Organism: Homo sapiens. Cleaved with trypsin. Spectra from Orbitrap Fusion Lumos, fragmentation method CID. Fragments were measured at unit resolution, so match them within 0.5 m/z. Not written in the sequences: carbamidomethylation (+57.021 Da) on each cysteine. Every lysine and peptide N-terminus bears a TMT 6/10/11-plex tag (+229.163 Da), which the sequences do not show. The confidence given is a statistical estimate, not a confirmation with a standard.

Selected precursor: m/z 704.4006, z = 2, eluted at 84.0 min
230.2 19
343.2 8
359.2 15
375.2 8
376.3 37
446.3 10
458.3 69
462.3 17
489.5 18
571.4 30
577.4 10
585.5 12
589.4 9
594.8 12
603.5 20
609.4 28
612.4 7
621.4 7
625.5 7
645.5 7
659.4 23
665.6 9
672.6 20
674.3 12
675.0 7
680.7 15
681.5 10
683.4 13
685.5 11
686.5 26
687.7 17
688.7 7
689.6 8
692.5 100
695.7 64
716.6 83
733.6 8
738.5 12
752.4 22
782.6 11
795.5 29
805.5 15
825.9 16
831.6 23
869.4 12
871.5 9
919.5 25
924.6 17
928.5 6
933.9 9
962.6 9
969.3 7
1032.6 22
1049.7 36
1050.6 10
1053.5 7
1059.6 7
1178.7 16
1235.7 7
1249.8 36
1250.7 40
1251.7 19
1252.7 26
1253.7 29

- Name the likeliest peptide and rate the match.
  ESMDLNLK
Conf.: 99%
Alternative assignments: none

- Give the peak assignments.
  376.3 → y1
489.5 → y2
603.5 → y3
716.6 → y4
831.6 → y5
962.6 → y6
1049.7 → y7
359.2 → b1
446.3 → b2
577.4 → b3
692.5 → b4
805.5 → b5
919.5 → b6
1032.6 → b7
585.5 → y3-H2O
695.7 → parent-H2O^2+
1050.6 → y7 iso1

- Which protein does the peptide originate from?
  Fanconi anemia group J protein (BRIP1, Q9BX63), residues 379 to 386.

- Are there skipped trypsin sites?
  No missed sites.